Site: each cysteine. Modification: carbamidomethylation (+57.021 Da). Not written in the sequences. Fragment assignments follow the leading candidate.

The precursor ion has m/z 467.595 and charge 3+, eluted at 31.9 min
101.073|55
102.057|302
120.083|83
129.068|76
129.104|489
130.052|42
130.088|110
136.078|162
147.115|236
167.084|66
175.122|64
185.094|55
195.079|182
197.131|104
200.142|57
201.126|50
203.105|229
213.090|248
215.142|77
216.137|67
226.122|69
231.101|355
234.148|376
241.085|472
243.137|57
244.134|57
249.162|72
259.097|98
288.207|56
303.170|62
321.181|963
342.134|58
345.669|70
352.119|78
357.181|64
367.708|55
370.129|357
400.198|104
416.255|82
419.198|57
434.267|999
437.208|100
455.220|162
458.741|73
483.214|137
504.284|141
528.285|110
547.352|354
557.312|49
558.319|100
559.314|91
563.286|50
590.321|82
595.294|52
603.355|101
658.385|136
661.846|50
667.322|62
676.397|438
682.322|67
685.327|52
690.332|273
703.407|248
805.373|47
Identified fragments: y(1)-H2O at 129.104, y(1) at 147.115, y(5) at 504.284, y(1)-NH3 at 130.088, b(4) at 400.198, y(6) at 603.355, b(7)-H2O at 667.322, y(5)-NH3 2+ at 244.134, Imm-Q at 101.073
Peptide call: RAGDPSTLVAASQK - likely; alternatively RAGDPSTLVAAQSK - unlikely
Precursor neutral mass: 1399.763 Da

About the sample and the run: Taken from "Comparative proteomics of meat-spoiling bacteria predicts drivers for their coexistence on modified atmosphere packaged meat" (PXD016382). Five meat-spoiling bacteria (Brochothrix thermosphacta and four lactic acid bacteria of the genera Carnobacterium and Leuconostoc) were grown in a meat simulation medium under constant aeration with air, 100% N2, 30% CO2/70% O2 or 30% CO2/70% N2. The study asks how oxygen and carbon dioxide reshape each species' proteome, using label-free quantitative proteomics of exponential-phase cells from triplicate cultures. Sample details: material: bacterial cells; medium: meat simulation medium; time: exponential growth phase. The protease used was trypsin. MS2 spectra: HCD, acquired on Q Exactive HF-X.